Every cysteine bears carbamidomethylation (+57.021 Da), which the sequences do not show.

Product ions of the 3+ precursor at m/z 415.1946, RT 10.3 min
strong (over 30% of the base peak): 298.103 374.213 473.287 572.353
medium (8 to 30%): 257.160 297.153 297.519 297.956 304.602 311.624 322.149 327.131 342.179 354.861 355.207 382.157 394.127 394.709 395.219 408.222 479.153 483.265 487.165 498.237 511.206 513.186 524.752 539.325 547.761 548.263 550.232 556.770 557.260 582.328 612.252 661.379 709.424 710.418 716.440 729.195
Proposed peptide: MENCHVVAQR (prob. 0.99)
Formula: C49H82N18O16S2; Monoisotopic mass: 1242.5598 Da; Intensity explained: 39%; Protein's organism: Brucella abortus; Neutral mass: 1242.562 Da; Residues the ladder does not order: E2-C4, A8-R10
Peak annotations:
y3	374.213
y4	473.287
y5	572.353
y6	709.424
y6 2+	355.207
y9 2+	556.770
y9-H2O 2+	547.761
y9-NH3 2+	548.263

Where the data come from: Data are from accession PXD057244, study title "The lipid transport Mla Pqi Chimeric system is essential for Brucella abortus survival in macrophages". Origin (species): Brucella abortus. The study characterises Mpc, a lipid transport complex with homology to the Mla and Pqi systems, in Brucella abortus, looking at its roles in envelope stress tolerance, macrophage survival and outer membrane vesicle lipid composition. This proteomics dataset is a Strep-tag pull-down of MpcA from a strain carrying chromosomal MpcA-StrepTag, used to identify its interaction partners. Digestion was done with trypsin. Instrument = timsTOF Pro.